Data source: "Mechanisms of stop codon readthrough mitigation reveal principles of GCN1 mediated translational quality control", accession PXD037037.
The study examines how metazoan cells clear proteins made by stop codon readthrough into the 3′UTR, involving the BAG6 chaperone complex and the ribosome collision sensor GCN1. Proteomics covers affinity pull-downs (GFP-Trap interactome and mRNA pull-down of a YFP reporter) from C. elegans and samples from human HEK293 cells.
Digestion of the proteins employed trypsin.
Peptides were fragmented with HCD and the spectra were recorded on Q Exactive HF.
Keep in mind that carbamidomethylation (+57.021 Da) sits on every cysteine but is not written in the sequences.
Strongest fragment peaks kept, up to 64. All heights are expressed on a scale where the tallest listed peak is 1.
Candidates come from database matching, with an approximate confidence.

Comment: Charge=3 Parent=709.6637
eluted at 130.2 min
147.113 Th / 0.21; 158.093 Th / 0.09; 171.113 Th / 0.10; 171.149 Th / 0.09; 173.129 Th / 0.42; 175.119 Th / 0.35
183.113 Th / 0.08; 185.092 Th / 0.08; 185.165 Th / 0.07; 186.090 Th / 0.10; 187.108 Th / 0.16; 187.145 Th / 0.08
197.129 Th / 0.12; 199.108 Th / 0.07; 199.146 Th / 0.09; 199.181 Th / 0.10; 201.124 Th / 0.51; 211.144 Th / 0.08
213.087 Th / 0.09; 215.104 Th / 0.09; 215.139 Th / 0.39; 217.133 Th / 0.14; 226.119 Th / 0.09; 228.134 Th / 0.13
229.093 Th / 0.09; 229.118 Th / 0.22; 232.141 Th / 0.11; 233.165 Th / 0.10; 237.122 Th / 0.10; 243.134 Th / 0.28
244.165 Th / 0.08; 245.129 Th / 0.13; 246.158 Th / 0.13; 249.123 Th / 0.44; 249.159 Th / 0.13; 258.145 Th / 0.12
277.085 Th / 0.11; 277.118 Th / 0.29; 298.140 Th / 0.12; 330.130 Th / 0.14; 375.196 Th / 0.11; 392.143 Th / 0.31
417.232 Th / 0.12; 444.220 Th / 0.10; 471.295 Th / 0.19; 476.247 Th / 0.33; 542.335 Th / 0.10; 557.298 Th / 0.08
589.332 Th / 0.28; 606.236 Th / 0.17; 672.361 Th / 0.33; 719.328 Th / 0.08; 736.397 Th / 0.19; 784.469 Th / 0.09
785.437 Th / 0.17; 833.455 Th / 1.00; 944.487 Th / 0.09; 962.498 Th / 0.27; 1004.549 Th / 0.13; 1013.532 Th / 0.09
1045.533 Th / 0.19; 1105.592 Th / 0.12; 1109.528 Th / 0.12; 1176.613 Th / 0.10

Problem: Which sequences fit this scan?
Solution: FEDVDINNAM[+15.9949]EPFLTAER 99%

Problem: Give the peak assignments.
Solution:
y(1)-NH3 158.093
y(1) 175.119
a(2) 249.123
b(2) 277.118
internal DVD 330.130
y(3) 375.196
b(3) 392.143
y(7)(2+) 417.232
y(4) 476.247
y(5) 589.332
b(5) 606.236
b(6) 719.328
y(6) 736.397
y(7) 833.455
y(8)-H2O 944.487
y(8) 962.498
y(9)-CH4SO 1045.533
y(9) 1109.528

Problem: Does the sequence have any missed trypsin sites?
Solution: It has none.